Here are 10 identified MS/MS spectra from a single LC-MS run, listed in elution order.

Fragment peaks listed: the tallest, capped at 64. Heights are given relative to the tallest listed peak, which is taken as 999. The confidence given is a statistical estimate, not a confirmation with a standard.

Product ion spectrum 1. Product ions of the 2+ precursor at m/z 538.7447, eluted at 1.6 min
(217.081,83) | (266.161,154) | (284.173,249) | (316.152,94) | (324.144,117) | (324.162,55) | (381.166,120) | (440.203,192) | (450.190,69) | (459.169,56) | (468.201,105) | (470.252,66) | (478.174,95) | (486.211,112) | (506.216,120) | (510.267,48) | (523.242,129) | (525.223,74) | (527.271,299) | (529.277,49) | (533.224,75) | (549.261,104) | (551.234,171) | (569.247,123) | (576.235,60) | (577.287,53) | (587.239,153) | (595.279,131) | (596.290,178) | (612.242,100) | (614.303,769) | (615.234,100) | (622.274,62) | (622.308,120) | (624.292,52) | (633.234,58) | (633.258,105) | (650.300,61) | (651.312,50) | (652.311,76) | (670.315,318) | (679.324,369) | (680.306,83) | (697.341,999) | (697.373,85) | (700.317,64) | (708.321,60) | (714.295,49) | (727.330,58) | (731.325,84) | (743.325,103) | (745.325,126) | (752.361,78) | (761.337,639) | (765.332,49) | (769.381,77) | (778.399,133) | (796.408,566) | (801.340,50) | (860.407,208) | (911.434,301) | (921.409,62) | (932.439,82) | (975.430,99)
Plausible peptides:
1. TDVM(ox)SGWHK | firm
Peak labels:
(217.081,83) "b2" | (266.161,154) "y2-H2O" | (284.173,249) "y2" | (316.152,94) "b3" | (324.144,117) "?" | (324.162,55) "?" | (381.166,120) "y6 2+" | (440.203,192) "?" | (450.190,69) "?" | (459.169,56) "?" | (468.201,105) "internal SGWH" | (470.252,66) "y3" | (478.174,95) "internal M(ox)SGW" | (486.211,112) "?" | (506.216,120) "?" | (510.267,48) "?" | (523.242,129) "?" | (525.223,74) "?" | (527.271,299) "y4" | (529.277,49) "?" | (533.224,75) "?" | (549.261,104) "?" | (551.234,171) "?" | (569.247,123) "?" | (576.235,60) "?" | (577.287,53) "?" | (587.239,153) "?" | (595.279,131) "?" | (596.290,178) "y5-H2O" | (612.242,100) "?" | (614.303,769) "y5" | (615.234,100) "?" | (622.274,62) "?" | (622.308,120) "?" | (624.292,52) "?" | (633.234,58) "?" | (633.258,105) "?" | (650.300,61) "?" | (651.312,50) "?" | (652.311,76) "?" | (670.315,318) "?" | (679.324,369) "?" | (680.306,83) "?" | (697.341,999) "y6-CH4SO" | (697.373,85) "?" | (700.317,64) "?" | (708.321,60) "?" | (714.295,49) "?" | (727.330,58) "?" | (731.325,84) "?" | (743.325,103) "y6-H2O" | (745.325,126) "?" | (752.361,78) "?" | (761.337,639) "y6" | (765.332,49) "?" | (769.381,77) "?" | (778.399,133) "?" | (796.408,566) "y7-CH4SO" | (801.340,50) "?" | (860.407,208) "y7" | (911.434,301) "y8-CH4SO" | (921.409,62) "?" | (932.439,82) "?" | (975.430,99) "y8"

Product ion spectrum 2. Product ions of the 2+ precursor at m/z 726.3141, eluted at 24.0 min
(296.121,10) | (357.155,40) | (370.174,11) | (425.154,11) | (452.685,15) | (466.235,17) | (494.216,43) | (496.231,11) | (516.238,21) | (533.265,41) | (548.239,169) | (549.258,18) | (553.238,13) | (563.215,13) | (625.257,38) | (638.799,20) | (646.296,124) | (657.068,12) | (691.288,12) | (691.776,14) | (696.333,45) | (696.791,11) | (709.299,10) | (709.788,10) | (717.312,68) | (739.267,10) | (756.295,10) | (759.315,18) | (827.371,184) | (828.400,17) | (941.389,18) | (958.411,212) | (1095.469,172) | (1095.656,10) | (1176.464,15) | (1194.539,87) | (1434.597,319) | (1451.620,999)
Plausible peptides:
1. C(cam)PVHMMYQETR | firm
Peak labels:
(296.121,10) "?" | (357.155,40) "b3" | (370.174,11) "?" | (425.154,11) "?" | (452.685,15) "?" | (466.235,17) "?" | (494.216,43) "b4" | (496.231,11) "?" | (516.238,21) "y4-NH3" | (533.265,41) "y4" | (548.239,169) "y8 2+" | (549.258,18) "?" | (553.238,13) "?" | (563.215,13) "?" | (625.257,38) "b5" | (638.799,20) "?" | (646.296,124) "y10 2+" | (657.068,12) "?" | (691.288,12) "?" | (691.776,14) "?" | (696.333,45) "y5" | (696.791,11) "?" | (709.299,10) "?" | (709.788,10) "?" | (717.312,68) "precursor-H2O 2+" | (739.267,10) "?" | (756.295,10) "b6" | (759.315,18) "?" | (827.371,184) "y6" | (828.400,17) "?" | (941.389,18) "y7-NH3" | (958.411,212) "y7" | (1095.469,172) "y8" | (1095.656,10) "?" | (1176.464,15) "b9" | (1194.539,87) "y9" | (1434.597,319) "?" | (1451.620,999) "precursor"

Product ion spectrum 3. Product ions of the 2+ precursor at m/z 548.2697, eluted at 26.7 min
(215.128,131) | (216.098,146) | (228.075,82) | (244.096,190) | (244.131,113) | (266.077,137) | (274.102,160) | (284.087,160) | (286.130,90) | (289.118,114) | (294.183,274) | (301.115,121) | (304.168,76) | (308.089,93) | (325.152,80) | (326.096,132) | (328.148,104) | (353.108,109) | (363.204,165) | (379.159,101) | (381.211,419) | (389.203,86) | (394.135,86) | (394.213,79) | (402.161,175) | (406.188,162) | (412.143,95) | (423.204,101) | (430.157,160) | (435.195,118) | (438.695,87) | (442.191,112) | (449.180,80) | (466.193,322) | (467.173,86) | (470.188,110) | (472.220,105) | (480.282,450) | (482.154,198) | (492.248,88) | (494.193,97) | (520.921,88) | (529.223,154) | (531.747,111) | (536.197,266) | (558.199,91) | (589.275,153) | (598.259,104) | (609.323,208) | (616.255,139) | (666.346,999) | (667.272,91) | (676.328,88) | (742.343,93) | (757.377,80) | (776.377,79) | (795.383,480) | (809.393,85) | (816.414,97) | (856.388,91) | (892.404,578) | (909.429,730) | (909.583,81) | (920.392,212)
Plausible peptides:
1. SVNEGEVSFK | firm
Peak labels:
(215.128,131) "?" | (216.098,146) "?" | (228.075,82) "?" | (244.096,190) "?" | (244.131,113) "?" | (266.077,137) "?" | (274.102,160) "?" | (284.087,160) "?" | (286.130,90) "?" | (289.118,114) "?" | (294.183,274) "y2" | (301.115,121) "internal NEG" | (304.168,76) "?" | (308.089,93) "?" | (325.152,80) "?" | (326.096,132) "?" | (328.148,104) "?" | (353.108,109) "?" | (363.204,165) "y3-H2O" | (379.159,101) "?" | (381.211,419) "y3" | (389.203,86) "?" | (394.135,86) "?" | (394.213,79) "?" | (402.161,175) "?" | (406.188,162) "?" | (412.143,95) "?" | (423.204,101) "?" | (430.157,160) "internal NEGE" | (435.195,118) "?" | (438.695,87) "?" | (442.191,112) "?" | (449.180,80) "?" | (466.193,322) "?" | (467.173,86) "?" | (470.188,110) "b5-NH3" | (472.220,105) "?" | (480.282,450) "y4" | (482.154,198) "?" | (492.248,88) "?" | (494.193,97) "?" | (520.921,88) "?" | (529.223,154) "?" | (531.747,111) "?" | (536.197,266) "?" | (558.199,91) "?" | (589.275,153) "?" | (598.259,104) "?" | (609.323,208) "y5" | (616.255,139) "b6" | (666.346,999) "y6" | (667.272,91) "?" | (676.328,88) "?" | (742.343,93) "?" | (757.377,80) "?" | (776.377,79) "?" | (795.383,480) "y7" | (809.393,85) "?" | (816.414,97) "?" | (856.388,91) "?" | (892.404,578) "y8-NH3" | (909.429,730) "y8" | (909.583,81) "?" | (920.392,212) "?"

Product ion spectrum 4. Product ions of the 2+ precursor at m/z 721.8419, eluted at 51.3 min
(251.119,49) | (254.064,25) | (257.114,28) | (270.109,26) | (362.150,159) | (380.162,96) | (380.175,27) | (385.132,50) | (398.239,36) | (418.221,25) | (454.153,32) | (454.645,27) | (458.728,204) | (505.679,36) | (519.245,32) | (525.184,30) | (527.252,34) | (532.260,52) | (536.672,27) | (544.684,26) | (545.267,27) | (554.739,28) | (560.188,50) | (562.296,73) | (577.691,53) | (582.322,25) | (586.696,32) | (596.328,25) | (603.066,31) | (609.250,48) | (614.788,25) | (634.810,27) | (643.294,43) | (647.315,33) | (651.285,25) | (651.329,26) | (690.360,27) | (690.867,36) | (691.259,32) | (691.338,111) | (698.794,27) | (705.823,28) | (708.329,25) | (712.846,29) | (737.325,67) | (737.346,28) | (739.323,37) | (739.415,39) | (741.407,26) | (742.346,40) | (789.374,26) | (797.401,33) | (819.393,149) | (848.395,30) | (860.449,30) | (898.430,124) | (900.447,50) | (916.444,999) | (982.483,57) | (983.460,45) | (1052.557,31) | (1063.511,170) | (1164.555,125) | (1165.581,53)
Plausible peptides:
1. MFTFPQETNTAR | firm
Peak labels:
(251.119,49) "a2" | (254.064,25) "?" | (257.114,28) "?" | (270.109,26) "?" | (362.150,159) "b3-H2O" | (380.162,96) "b3" | (380.175,27) "?" | (385.132,50) "?" | (398.239,36) "?" | (418.221,25) "?" | (454.153,32) "?" | (454.645,27) "?" | (458.728,204) "y8 2+" | (505.679,36) "?" | (519.245,32) "?" | (525.184,30) "?" | (527.252,34) "?" | (532.260,52) "y9 2+" | (536.672,27) "?" | (544.684,26) "?" | (545.267,27) "y5-NH3" | (554.739,28) "?" | (560.188,50) "?" | (562.296,73) "y5" | (577.691,53) "?" | (582.322,25) "?" | (586.696,32) "?" | (596.328,25) "?" | (603.066,31) "?" | (609.250,48) "?" | (614.788,25) "?" | (634.810,27) "?" | (643.294,43) "?" | (647.315,33) "y11-H2O 2+" | (651.285,25) "?" | (651.329,26) "?" | (690.360,27) "?" | (690.867,36) "?" | (691.259,32) "?" | (691.338,111) "y6" | (698.794,27) "?" | (705.823,28) "?" | (708.329,25) "?" | (712.846,29) "?" | (737.325,67) "?" | (737.346,28) "?" | (739.323,37) "?" | (739.415,39) "?" | (741.407,26) "?" | (742.346,40) "?" | (789.374,26) "?" | (797.401,33) "?" | (819.393,149) "y7" | (848.395,30) "?" | (860.449,30) "?" | (898.430,124) "y8-H2O" | (900.447,50) "?" | (916.444,999) "y8" | (982.483,57) "?" | (983.460,45) "?" | (1052.557,31) "?" | (1063.511,170) "y9" | (1164.555,125) "y10" | (1165.581,53) "?"

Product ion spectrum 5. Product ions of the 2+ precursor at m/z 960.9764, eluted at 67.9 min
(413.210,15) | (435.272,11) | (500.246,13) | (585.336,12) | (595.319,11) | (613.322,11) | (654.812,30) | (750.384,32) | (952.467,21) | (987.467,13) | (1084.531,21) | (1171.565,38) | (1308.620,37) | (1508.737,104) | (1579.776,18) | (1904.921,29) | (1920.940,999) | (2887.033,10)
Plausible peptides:
1. GGNLASIHSVEEYEFLR | good
Peak labels:
(413.210,15) "b5" | (435.272,11) "y3" | (500.246,13) "b6" | (585.336,12) "a7" | (595.319,11) "b7-H2O" | (613.322,11) "b7" | (654.812,30) "y10 2+" | (750.384,32) "b8" | (952.467,21) "precursor-NH3 2+" | (987.467,13) "?" | (1084.531,21) "y8" | (1171.565,38) "y9" | (1308.620,37) "y10" | (1508.737,104) "y12" | (1579.776,18) "y13" | (1904.921,29) "?" | (1920.940,999) "precursor" | (2887.033,10) "?"

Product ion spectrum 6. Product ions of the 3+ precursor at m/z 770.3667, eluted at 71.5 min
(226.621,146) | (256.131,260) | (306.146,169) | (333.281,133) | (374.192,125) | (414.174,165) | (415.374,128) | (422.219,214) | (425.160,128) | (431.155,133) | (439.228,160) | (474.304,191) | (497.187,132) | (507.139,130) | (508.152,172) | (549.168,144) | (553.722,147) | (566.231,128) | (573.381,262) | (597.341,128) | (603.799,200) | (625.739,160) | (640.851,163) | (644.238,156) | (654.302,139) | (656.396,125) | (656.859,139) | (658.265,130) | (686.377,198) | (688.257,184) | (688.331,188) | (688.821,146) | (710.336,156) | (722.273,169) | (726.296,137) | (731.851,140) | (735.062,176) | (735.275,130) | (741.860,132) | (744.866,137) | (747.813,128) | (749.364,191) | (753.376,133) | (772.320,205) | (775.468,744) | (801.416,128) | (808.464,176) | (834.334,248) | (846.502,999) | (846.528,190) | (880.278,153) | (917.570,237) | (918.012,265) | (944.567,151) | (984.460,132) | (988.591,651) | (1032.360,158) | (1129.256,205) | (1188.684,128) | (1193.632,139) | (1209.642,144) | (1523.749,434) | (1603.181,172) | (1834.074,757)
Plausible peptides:
1. SC(cam)MEINEEGAEAAAATTVVISR | good
Peak labels:
(226.621,146) "?" | (256.131,260) "?" | (306.146,169) "?" | (333.281,133) "?" | (374.192,125) "?" | (414.174,165) "?" | (415.374,128) "?" | (422.219,214) "?" | (425.160,128) "?" | (431.155,133) "?" | (439.228,160) "?" | (474.304,191) "y4" | (497.187,132) "?" | (507.139,130) "?" | (508.152,172) "b4" | (549.168,144) "?" | (553.722,147) "?" | (566.231,128) "?" | (573.381,262) "y5" | (597.341,128) "?" | (603.799,200) "?" | (625.739,160) "?" | (640.851,163) "?" | (644.238,156) "?" | (654.302,139) "?" | (656.396,125) "y6-H2O" | (656.859,139) "?" | (658.265,130) "?" | (686.377,198) "?" | (688.257,184) "?" | (688.331,188) "?" | (688.821,146) "?" | (710.336,156) "?" | (722.273,169) "?" | (726.296,137) "?" | (731.851,140) "?" | (735.062,176) "?" | (735.275,130) "b6" | (741.860,132) "?" | (744.866,137) "?" | (747.813,128) "?" | (749.364,191) "?" | (753.376,133) "?" | (772.320,205) "?" | (775.468,744) "y7" | (801.416,128) "?" | (808.464,176) "?" | (834.334,248) "?" | (846.502,999) "y8" | (846.528,190) "?" | (880.278,153) "?" | (917.570,237) "?" | (918.012,265) "?" | (944.567,151) "?" | (984.460,132) "?" | (988.591,651) "y10" | (1032.360,158) "b9-H2O" | (1129.256,205) "?" | (1188.684,128) "?" | (1193.632,139) "?" | (1209.642,144) "?" | (1523.749,434) "?" | (1603.181,172) "?" | (1834.074,757) "?"

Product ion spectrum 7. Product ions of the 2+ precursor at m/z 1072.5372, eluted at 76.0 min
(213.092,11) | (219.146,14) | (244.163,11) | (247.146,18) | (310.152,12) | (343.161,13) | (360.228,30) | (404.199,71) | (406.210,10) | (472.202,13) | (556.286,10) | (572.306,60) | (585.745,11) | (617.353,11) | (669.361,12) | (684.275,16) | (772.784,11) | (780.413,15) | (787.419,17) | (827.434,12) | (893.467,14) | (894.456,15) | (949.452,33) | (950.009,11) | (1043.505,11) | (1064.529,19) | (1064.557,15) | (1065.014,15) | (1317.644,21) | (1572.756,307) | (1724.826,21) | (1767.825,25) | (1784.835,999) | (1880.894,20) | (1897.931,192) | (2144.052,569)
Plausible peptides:
1. VFIPDPGTSEGGEELLVC(cam)PK | good
Peak labels:
(213.092,11) "?" | (219.146,14) "a2" | (244.163,11) "y2" | (247.146,18) "b2" | (310.152,12) "?" | (343.161,13) "internal PGTS" | (360.228,30) "b3" | (404.199,71) "y3" | (406.210,10) "?" | (472.202,13) "internal PGTSE" | (556.286,10) "?" | (572.306,60) "b5" | (585.745,11) "?" | (617.353,11) "?" | (669.361,12) "b6" | (684.275,16) "?" | (772.784,11) "?" | (780.413,15) "?" | (787.419,17) "?" | (827.434,12) "b8" | (893.467,14) "?" | (894.456,15) "?" | (949.452,33) "y18 2+" | (950.009,11) "?" | (1043.505,11) "b10" | (1064.529,19) "?" | (1064.557,15) "?" | (1065.014,15) "?" | (1317.644,21) "y12" | (1572.756,307) "y15" | (1724.826,21) "?" | (1767.825,25) "y17-NH3" | (1784.835,999) "y17" | (1880.894,20) "y18-NH3" | (1897.931,192) "y18" | (2144.052,569) "precursor"

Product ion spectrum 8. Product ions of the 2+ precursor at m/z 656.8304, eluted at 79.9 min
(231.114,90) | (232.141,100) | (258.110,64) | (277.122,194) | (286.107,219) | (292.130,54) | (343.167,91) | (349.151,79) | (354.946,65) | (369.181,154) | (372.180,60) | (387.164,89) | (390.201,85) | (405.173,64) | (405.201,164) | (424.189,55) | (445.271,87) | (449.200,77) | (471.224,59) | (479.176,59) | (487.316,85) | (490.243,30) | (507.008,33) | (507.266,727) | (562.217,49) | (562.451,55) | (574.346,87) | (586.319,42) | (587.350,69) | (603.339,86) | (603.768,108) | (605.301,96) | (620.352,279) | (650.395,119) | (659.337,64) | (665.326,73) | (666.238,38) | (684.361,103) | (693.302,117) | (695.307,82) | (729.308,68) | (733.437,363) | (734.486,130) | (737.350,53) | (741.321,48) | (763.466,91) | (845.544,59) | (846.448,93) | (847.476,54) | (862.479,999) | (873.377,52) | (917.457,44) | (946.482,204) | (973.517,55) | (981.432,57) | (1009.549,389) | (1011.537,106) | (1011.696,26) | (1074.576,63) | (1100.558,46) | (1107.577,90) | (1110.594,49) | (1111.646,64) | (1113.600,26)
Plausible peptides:
1. DSTFELLFQGR | firm
Peak labels:
(231.114,90) "?" | (232.141,100) "y2" | (258.110,64) "?" | (277.122,194) "?" | (286.107,219) "b3-H2O" | (292.130,54) "?" | (343.167,91) "?" | (349.151,79) "?" | (354.946,65) "?" | (369.181,154) "?" | (372.180,60) "?" | (387.164,89) "?" | (390.201,85) "internal FEL" | (405.173,64) "?" | (405.201,164) "?" | (424.189,55) "?" | (445.271,87) "?" | (449.200,77) "?" | (471.224,59) "?" | (479.176,59) "?" | (487.316,85) "?" | (490.243,30) "y4-NH3" | (507.008,33) "?" | (507.266,727) "y4" | (562.217,49) "b5-H2O" | (562.451,55) "?" | (574.346,87) "?" | (586.319,42) "?" | (587.350,69) "?" | (603.339,86) "?" | (603.768,108) "?" | (605.301,96) "?" | (620.352,279) "y5" | (650.395,119) "?" | (659.337,64) "?" | (665.326,73) "?" | (666.238,38) "?" | (684.361,103) "?" | (693.302,117) "b6" | (695.307,82) "?" | (729.308,68) "?" | (733.437,363) "y6" | (734.486,130) "?" | (737.350,53) "?" | (741.321,48) "?" | (763.466,91) "?" | (845.544,59) "?" | (846.448,93) "?" | (847.476,54) "?" | (862.479,999) "y7" | (873.377,52) "?" | (917.457,44) "?" | (946.482,204) "?" | (973.517,55) "?" | (981.432,57) "?" | (1009.549,389) "y8" | (1011.537,106) "?" | (1011.696,26) "?" | (1074.576,63) "?" | (1100.558,46) "?" | (1107.577,90) "?" | (1110.594,49) "y9" | (1111.646,64) "?" | (1113.600,26) "?"

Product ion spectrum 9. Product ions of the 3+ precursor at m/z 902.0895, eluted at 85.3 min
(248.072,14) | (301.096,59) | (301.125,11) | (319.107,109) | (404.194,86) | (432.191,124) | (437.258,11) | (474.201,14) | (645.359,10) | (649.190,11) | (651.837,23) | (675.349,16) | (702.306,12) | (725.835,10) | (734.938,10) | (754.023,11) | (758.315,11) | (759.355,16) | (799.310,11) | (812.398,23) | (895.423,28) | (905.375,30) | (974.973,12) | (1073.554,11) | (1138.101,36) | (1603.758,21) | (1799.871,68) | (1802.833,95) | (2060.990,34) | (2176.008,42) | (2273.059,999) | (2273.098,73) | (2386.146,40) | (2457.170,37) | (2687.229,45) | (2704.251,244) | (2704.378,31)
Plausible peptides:
1. C(cam)SALPDNFPVADDMVFLHDQGSLR | good
Peak labels:
(248.072,14) "b2" | (301.096,59) "b3-H2O" | (301.125,11) "?" | (319.107,109) "b3" | (404.194,86) "a4" | (432.191,124) "b4" | (437.258,11) "?" | (474.201,14) "internal PDNF" | (645.359,10) "?" | (649.190,11) "?" | (651.837,23) "y11 2+" | (675.349,16) "y6" | (702.306,12) "?" | (725.835,10) "?" | (734.938,10) "?" | (754.023,11) "?" | (758.315,11) "b7" | (759.355,16) "?" | (799.310,11) "?" | (812.398,23) "y7" | (895.423,28) "?" | (905.375,30) "b8" | (974.973,12) "?" | (1073.554,11) "?" | (1138.101,36) "?" | (1603.758,21) "y14" | (1799.871,68) "y16" | (1802.833,95) "?" | (2060.990,34) "y18" | (2176.008,42) "y19" | (2273.059,999) "y20" | (2273.098,73) "?" | (2386.146,40) "y21" | (2457.170,37) "y22" | (2687.229,45) "?" | (2704.251,244) "precursor" | (2704.378,31) "?"

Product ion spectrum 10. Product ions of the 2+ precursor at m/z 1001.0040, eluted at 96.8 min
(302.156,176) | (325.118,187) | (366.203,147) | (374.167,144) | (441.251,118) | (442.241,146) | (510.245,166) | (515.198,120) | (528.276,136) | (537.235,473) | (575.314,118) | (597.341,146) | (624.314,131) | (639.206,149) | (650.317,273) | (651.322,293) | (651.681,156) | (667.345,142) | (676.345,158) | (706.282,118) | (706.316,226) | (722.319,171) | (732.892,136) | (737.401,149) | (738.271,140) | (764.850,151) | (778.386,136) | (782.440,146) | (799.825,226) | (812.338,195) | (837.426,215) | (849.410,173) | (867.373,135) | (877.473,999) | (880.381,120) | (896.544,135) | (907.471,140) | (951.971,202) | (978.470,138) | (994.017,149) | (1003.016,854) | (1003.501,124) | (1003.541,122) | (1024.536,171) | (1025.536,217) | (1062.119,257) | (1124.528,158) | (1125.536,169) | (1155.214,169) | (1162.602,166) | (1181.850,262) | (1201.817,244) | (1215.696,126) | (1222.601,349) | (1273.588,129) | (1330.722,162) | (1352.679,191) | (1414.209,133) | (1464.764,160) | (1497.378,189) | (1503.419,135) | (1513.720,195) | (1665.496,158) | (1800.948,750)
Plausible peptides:
1. (pyro)-QYVYLQAQFPDYLLEK | good
Peak labels:
(302.156,176) "?" | (325.118,187) "?" | (366.203,147) "?" | (374.167,144) "b3" | (441.251,118) "?" | (442.241,146) "?" | (510.245,166) "?" | (515.198,120) "?" | (528.276,136) "?" | (537.235,473) "b4" | (575.314,118) "?" | (597.341,146) "?" | (624.314,131) "?" | (639.206,149) "?" | (650.317,273) "b5" | (651.322,293) "?" | (651.681,156) "?" | (667.345,142) "y11-H2O 2+" | (676.345,158) "y11 2+" | (706.282,118) "?" | (706.316,226) "?" | (722.319,171) "?" | (732.892,136) "y12 2+" | (737.401,149) "?" | (738.271,140) "?" | (764.850,151) "?" | (778.386,136) "b6" | (782.440,146) "?" | (799.825,226) "?" | (812.338,195) "?" | (837.426,215) "?" | (849.410,173) "b7" | (867.373,135) "?" | (877.473,999) "y7" | (880.381,120) "?" | (896.544,135) "?" | (907.471,140) "?" | (951.971,202) "?" | (978.470,138) "?" | (994.017,149) "?" | (1003.016,854) "?" | (1003.501,124) "?" | (1003.541,122) "?" | (1024.536,171) "y8" | (1025.536,217) "y8 iso1" | (1062.119,257) "?" | (1124.528,158) "b9" | (1125.536,169) "b9 iso1" | (1155.214,169) "?" | (1162.602,166) "?" | (1181.850,262) "?" | (1201.817,244) "?" | (1215.696,126) "?" | (1222.601,349) "?" | (1273.588,129) "?" | (1330.722,162) "?" | (1352.679,191) "?" | (1414.209,133) "?" | (1464.764,160) "y12" | (1497.378,189) "?" | (1503.419,135) "?" | (1513.720,195) "?" | (1665.496,158) "?" | (1800.948,750) "?"

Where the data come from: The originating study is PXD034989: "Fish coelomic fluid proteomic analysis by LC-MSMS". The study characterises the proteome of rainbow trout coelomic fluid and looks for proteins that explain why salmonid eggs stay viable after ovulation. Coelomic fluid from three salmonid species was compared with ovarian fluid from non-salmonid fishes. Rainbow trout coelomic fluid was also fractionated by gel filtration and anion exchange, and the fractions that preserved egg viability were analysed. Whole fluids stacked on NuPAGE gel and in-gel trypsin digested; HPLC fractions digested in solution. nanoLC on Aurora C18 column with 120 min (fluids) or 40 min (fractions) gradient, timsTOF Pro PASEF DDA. The enzyme used for digestion was trypsin. Instrument used: timsTOF Pro.